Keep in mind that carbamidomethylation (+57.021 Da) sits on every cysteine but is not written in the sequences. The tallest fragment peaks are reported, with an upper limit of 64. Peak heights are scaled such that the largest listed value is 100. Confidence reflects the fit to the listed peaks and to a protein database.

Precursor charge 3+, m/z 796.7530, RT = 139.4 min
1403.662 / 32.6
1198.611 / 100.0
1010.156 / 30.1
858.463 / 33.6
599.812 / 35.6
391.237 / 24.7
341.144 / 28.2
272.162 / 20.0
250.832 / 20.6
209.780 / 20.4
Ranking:
1. SLAVEYVDSLLPENPLQEPFK | toss-up
Interpreted peaks:
ion	m/z
y3	391.237
y7	858.463
y10	1198.611
y10++	599.812
b3	272.162

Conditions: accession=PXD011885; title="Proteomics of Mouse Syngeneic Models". Material from Mus musculus was analysed. Sample details: strain: EL4; tumor type: T cell lymphoma; extract: membrane-enriched fraction. Proteins were digested with trypsin. Acquisition details: instrument Q Exactive, fragmentation HCD.